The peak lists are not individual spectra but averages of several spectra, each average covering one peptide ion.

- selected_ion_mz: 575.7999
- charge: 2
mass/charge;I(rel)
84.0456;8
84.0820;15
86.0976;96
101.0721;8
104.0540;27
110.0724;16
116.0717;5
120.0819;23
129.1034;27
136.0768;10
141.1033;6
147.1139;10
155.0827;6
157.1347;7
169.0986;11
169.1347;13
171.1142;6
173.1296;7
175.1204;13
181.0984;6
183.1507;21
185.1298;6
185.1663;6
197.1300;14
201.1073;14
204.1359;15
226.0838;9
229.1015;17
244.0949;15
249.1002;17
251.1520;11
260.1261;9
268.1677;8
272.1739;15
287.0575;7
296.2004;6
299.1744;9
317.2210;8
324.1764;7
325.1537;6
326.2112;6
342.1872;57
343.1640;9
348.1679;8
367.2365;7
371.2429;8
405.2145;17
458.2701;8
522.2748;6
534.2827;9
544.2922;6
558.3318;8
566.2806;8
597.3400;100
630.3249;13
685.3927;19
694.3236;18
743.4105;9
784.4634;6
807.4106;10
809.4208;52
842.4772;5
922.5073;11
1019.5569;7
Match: MPLPDPEVPR
Estimated confidence: 99%
PTMs: none | Elemental formula: C51H83N13O15S | Share of listed intensity explained: 51% | Cleavages seen: 7 of 9 | Order not shown by the fragments: P4-D5, P6-E7
Fragment assignments:
175.1204: y1
272.1739: y2
371.2429: y3
597.3400: y5
299.1744: y5^2+
809.4208: y7
405.2145: y7^2+
922.5073: y8
1019.5569: y9
229.1015: b2
342.1872: b3
324.1764: b3-18
201.1073: a2
169.1347: internal-VP-28
197.1300: internal-VP
84.0456: E-18 immonium
86.0976: L/I immonium
104.0540: M immonium

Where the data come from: The material is from Escherichia coli. The experiment used HCD for fragmentation.